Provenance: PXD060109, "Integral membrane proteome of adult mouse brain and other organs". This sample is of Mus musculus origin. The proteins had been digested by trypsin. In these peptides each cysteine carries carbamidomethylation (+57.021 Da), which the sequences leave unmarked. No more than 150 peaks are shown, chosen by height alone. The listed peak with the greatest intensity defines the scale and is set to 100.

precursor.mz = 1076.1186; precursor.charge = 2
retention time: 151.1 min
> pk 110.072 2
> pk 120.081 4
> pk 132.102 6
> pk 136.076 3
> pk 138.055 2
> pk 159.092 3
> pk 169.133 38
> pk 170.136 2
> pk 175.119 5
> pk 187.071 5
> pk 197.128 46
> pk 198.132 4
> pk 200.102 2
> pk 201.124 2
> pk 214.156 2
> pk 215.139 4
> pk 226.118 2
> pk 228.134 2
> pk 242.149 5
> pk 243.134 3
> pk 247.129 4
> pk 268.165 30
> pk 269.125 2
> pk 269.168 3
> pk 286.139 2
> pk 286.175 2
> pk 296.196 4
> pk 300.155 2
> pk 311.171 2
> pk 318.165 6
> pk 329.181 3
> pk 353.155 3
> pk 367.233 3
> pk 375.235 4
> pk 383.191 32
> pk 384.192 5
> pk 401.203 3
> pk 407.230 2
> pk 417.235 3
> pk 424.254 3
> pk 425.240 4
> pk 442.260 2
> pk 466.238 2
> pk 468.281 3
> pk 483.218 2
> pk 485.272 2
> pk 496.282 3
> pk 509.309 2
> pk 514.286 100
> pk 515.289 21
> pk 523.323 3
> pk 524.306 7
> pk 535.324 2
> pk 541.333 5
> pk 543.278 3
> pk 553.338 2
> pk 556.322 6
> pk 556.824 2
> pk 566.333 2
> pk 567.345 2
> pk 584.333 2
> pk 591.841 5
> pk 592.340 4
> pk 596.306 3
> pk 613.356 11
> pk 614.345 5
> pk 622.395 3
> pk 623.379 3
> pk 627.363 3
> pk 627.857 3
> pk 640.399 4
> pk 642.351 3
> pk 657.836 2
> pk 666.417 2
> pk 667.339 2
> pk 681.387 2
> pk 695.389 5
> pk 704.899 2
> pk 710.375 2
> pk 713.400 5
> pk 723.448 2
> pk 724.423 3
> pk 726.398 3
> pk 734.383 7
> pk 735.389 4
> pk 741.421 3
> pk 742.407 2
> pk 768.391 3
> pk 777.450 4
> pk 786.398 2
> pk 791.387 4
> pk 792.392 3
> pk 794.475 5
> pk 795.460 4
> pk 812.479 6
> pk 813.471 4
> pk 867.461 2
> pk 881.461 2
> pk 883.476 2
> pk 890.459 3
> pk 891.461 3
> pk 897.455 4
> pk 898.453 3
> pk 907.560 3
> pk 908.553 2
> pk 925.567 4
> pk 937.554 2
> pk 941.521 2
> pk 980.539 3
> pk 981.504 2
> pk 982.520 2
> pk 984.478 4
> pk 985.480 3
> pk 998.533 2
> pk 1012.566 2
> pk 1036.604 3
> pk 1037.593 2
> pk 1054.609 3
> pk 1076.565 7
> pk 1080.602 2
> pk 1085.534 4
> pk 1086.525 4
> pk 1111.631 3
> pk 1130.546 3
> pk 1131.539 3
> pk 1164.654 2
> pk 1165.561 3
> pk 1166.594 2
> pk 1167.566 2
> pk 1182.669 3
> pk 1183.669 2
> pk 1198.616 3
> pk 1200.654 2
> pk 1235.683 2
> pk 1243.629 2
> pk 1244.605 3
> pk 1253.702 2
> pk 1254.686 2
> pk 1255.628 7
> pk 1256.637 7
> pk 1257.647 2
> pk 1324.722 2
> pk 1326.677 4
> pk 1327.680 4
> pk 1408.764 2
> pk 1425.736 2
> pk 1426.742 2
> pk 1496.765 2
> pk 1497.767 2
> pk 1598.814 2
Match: QLSIVVTALEGAAATLVPVADL (confidence 0.99)
Modifications: none
Precursor mass error: +1.3 ppm
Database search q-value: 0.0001
Species: Mus musculus
Residues the ladder does not order: Q1-L2, T7-A8, A14-L16
Fragment matches: 514.286 is y5, 383.191 is internal PVAD, 268.165 is internal PVA, 515.289 is y5 iso1, 613.356 is y6, 524.306 is b5-NH3, 318.165 is y3, 812.479 is b8, 132.102 is y1, 242.149 is b2, 384.192 is internal PVAD iso1, 794.475 is b8-H2O, 541.333 is b5, 640.399 is b6, 296.196 is internal VPV, 925.567 is b9, 247.129 is y2, 795.460 is b8-NH3, 425.240 is b4-NH3, 523.323 is b5-H2O, 1054.609 is b10, 907.560 is b9-H2O, 424.254 is b4-H2O, 269.168 is internal PVA iso1, 622.395 is b6-H2O, 367.233 is internal VPVA, 1111.631 is b11, 1182.669 is b12, 724.423 is b7-NH3, 1036.604 is b10-H2O, 329.181 is b3, 623.379 is b6-NH3, 417.235 is y4, 1408.764 is b15-NH3, 1183.669 is b12 iso1, 1235.683 is b13-H2O, 311.171 is b3-H2O, 300.155 is y3-H2O, 200.102 is internal GAA, 286.139 is internal VAD, 214.156 is a2, 1037.593 is b10-NH3, 1253.702 is b13, 286.175 is internal TAL, 1164.654 is b12-H2O, 442.260 is b4